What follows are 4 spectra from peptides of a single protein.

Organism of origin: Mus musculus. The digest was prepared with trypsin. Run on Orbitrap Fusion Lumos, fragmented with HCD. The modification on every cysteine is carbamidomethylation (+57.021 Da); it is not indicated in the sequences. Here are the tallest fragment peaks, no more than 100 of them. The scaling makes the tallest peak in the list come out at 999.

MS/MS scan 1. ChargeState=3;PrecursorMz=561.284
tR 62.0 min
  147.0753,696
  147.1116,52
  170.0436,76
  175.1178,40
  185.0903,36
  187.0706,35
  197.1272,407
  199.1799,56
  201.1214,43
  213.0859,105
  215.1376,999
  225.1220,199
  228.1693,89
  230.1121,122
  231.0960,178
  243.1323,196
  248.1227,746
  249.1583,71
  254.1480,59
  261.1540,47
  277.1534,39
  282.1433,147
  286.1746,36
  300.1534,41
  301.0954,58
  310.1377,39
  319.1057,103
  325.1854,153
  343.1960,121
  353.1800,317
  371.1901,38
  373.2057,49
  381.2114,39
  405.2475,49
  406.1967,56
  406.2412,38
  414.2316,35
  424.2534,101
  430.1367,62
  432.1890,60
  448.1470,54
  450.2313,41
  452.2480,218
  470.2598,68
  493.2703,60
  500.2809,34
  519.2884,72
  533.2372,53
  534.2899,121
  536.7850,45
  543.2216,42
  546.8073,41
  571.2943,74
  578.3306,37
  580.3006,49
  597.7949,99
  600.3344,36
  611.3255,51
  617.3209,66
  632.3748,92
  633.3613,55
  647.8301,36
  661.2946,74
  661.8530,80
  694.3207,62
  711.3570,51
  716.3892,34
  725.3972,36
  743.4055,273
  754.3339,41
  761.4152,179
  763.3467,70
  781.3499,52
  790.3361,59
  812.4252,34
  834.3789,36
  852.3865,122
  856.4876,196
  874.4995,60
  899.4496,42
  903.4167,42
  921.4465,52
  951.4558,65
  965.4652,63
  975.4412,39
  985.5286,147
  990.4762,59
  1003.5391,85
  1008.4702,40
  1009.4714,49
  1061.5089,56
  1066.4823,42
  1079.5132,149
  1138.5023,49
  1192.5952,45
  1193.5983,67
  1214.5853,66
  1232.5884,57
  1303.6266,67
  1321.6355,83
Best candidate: EIGAVKYLECSALTQ (near certain)
Peak labels: 147.0753: y1; 248.1227: y2; 243.1323: b2; 300.1534: b3; 371.1901: b4; 470.2598: b5; 761.4152: b7; 381.2114: b7++; 874.4995: b8; 1003.5391: b9; 1321.6355: b12; 230.1121: y2-H2O; 231.0960: y2-NH3; 343.1960: y3-H2O; 414.2316: y4-H2O; 661.2946: y6-H2O; 790.3361: y7-H2O; 903.4167: y8-H2O; 1066.4823: y9-H2O; 597.7949: y10-H2O++; 711.3570: y13-H2O++; 225.1220: b2-H2O; 282.1433: b3-H2O; 353.1800: b4-H2O; 452.2480: b5-H2O; 743.4055: b7-H2O; 856.4876: b8-H2O; 985.5286: b9-H2O; 493.2703: b9-H2O++; 1232.5884: b11-H2O; 1303.6266: b12-H2O; 215.1376: a2; 228.1693: internal VK; 249.1583: internal YL-CO; 277.1534: internal YL; 286.1746: internal ALT; 301.0954: internal CSA-H2O; 319.1057: internal CSA; 373.2057: internal SALT; 405.2475: internal KYL; 406.1967: internal YLE; 432.1890: internal CSAL; 448.1470: internal ECSA; 534.2899: internal KYLE

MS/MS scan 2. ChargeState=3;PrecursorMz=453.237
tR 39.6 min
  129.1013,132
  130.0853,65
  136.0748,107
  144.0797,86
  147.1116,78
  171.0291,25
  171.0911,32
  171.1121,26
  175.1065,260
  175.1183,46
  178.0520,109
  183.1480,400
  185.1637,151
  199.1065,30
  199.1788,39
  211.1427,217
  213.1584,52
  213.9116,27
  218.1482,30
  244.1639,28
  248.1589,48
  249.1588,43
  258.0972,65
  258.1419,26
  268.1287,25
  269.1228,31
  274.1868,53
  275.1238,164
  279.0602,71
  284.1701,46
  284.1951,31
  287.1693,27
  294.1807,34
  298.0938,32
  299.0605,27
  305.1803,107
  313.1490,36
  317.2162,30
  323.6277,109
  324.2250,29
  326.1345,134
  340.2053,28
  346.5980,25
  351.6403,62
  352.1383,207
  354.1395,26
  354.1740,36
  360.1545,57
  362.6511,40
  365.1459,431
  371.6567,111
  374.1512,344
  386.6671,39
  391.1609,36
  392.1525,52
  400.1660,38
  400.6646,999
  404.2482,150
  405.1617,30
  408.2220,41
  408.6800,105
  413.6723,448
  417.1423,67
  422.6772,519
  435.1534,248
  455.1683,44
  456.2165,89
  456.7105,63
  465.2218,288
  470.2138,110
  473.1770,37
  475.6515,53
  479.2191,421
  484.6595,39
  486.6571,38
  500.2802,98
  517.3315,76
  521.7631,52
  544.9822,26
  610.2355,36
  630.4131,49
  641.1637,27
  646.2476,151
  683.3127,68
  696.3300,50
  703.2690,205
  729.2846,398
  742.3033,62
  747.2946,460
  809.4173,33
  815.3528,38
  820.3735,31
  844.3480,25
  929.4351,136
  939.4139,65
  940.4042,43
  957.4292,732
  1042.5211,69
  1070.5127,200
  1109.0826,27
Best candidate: HHCPNTPIILVG (near certain)
Peak labels: 175.1065: y2; 275.1238: b2; 435.1534: b3; 646.2476: b5; 323.6277: b5++; 747.2946: b6; 374.1512: b6++; 844.3480: b7; 422.6772: b7++; 957.4292: b8; 479.2191: b8++; 1070.5127: b9; 417.1423: b3-H2O; 729.2846: b6-H2O; 365.1459: b6-H2O++; 413.6723: b7-H2O++; 939.4139: b8-H2O; 940.4042: b8-NH3; 470.2138: b8-H2O++; 929.4351: a8; 1042.5211: a9; 171.1121: internal TP-CO; 183.1480: internal PI-CO; 185.1637: internal LV-CO; 199.1065: internal TP; 211.1427: internal PI; 213.1584: internal LV; 298.0938: internal HC; 313.1490: internal PNT; 324.2250: internal PII; 473.1770: internal CPNT

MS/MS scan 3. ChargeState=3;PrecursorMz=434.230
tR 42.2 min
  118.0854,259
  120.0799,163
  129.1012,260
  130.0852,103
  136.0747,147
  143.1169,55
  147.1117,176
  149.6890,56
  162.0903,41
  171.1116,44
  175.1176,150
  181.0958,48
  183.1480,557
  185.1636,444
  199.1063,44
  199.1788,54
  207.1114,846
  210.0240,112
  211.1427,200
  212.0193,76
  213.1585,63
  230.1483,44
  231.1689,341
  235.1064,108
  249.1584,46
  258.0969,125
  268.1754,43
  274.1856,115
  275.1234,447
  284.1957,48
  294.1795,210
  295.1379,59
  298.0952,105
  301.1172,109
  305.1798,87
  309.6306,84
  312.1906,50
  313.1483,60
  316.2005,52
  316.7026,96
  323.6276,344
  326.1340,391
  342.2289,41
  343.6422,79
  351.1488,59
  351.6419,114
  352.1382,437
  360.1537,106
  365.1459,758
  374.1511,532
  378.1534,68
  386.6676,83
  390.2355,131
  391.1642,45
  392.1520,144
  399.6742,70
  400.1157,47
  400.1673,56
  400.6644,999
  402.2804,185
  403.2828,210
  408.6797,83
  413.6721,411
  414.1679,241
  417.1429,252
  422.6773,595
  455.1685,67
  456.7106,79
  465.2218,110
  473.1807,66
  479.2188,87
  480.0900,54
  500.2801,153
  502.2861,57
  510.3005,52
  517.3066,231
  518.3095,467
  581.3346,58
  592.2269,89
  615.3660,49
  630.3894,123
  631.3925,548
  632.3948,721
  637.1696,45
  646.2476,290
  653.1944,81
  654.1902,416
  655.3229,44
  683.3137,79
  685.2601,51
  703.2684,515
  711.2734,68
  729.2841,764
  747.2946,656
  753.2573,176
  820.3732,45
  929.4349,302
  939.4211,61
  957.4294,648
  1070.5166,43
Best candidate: HHCPNTPIILV (near certain)
Peak labels: 118.0854: y1; 231.1689: y2; 275.1234: b2; 646.2476: b5; 323.6276: b5++; 747.2946: b6; 374.1511: b6++; 422.6773: b7++; 957.4294: b8; 479.2188: b8++; 1070.5166: b9; 213.1585: y2-H2O; 417.1429: b3-H2O; 729.2841: b6-H2O; 365.1459: b6-H2O++; 413.6721: b7-H2O++; 414.1679: b7-NH3++; 939.4211: b8-H2O; 929.4349: a8; 294.1795: internal TPI-H2O; 295.1379: internal PNT-H2O; 312.1906: internal TPI; 313.1483: internal PNT; 473.1807: internal CPNT

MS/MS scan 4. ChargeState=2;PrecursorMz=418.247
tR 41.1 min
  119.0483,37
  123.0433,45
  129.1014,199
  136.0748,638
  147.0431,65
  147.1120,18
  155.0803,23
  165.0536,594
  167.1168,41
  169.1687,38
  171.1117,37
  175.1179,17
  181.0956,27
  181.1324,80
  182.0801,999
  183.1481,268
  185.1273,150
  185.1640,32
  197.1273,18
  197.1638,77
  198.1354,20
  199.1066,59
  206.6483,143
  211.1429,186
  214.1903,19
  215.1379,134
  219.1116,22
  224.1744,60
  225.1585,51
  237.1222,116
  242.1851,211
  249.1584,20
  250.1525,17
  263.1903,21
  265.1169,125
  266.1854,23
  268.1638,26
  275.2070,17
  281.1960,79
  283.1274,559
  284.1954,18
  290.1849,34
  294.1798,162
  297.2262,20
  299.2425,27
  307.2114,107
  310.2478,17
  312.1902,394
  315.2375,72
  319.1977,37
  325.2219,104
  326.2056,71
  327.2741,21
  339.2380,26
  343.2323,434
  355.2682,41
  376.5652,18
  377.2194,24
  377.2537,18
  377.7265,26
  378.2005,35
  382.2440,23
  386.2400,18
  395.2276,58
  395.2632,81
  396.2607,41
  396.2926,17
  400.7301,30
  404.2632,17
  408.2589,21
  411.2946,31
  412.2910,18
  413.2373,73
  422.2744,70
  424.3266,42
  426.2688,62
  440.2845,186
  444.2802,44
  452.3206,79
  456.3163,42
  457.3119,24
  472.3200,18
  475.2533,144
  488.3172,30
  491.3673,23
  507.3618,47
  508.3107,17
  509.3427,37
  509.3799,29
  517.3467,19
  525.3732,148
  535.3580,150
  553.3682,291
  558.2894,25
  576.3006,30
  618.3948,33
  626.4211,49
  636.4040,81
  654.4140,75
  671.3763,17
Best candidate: KLTPITY (very likely)
Peak labels: 182.0801: y1; 283.1274: y2; 242.1851: b2; 343.2323: b3; 440.2845: b4; 553.3682: b5; 654.4140: b6; 265.1169: y2-H2O; 378.2005: y3-H2O; 475.2533: y4-H2O; 576.3006: y5-H2O; 224.1744: b2-H2O; 225.1585: b2-NH3; 325.2219: b3-H2O; 326.2056: b3-NH3; 422.2744: b4-H2O; 535.3580: b5-H2O; 636.4040: b6-H2O; 319.1977: b6-NH3++; 214.1903: a2; 315.2375: a3; 412.2910: a4; 525.3732: a5; 626.4211: a6; 171.1117: internal TP-CO; 181.0956: internal TP-H2O; 183.1481: internal PI-CO; 197.1273: internal LT-H2O; 199.1066: internal TP; 211.1429: internal PI; 215.1379: internal LT; 294.1798: internal LTP-H2O; 312.1902: internal LTP; 413.2373: internal TPIT; 136.0748: immonium Y

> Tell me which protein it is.
Ras-related C3 botulinum toxin substrate 1 (Rac1, P63001).

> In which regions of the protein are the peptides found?
HHCPNTPIILV (103-113), HHCPNTPIILVG (103-114), KLTPITY (133-139), EIGAVKYLECSALTQ (148-162).

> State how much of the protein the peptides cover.
They cover 34 of 192 residues (18%).